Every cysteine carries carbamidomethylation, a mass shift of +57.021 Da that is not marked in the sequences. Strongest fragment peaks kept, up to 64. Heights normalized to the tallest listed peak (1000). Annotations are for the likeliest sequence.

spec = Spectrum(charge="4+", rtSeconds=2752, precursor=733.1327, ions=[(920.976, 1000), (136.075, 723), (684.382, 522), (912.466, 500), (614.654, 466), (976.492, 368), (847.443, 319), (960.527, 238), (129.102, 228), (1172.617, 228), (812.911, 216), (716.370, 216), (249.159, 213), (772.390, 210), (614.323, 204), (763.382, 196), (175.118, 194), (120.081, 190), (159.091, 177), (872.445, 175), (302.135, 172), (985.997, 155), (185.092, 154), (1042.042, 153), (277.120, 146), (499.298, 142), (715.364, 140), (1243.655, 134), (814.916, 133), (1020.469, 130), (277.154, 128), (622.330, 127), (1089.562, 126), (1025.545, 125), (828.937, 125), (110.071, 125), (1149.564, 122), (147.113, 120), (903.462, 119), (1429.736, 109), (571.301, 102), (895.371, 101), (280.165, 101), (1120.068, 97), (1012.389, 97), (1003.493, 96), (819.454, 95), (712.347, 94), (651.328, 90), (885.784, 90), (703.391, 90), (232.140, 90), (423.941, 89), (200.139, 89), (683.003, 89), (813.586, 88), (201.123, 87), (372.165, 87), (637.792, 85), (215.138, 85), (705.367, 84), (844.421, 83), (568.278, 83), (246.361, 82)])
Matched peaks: 110.071 (immonium H), 120.081 (b2-H2O^2), 129.102 (y1-H2O), 136.075 (immonium Y), 147.113 (y1), 159.091 (immonium W), 185.092 (int PS), 201.123 (int SI), 249.159 (int IY-CO), 277.154 (int IY), 372.165 (int NWA), 571.301 (b4), 614.323 (y16^3), 622.330 (y11^2), 684.382 (b5), 715.364 (y12^2), 763.382 (y13-H2O^2), 772.390 (y13^2), 819.454 (a6), 828.937 (y14^2), 847.443 (b6), 872.445 (y15^2), 912.466 (y8), 920.976 (y16^2), 960.527 (b7), 976.492 (y17-H2O^2), 1025.545 (y9), 1042.042 (y18^2), 1089.562 (b8), 1172.617 (y10), 1243.655 (y11), 1429.736 (y12)
Peptide: KQWQIYIEPSINWAFLGQHEGRTK (prob. 99%)
Modifications: none
Elemental formula: C136H201N37O36
Theoretical neutral mass: 2928.5035 Da
Error: -0.6 ppm
Cleavages seen: 14 of 23
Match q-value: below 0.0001
Measured neutral mass: 2928.502 Da

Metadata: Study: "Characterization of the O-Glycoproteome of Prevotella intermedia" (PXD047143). The biological material was derived from Prevotella intermedia ATCC 25611 = DSM 20706. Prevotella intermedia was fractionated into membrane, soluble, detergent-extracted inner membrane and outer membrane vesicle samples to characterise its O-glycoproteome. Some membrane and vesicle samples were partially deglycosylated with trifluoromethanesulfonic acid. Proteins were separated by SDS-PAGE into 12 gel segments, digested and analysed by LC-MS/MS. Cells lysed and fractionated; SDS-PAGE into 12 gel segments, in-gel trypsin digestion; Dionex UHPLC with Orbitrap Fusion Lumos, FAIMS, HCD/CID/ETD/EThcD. Conditions of this sample: strain: ATCC 25611. Protease: trypsin. Measurements were performed with Orbitrap Fusion Lumos as the instrument.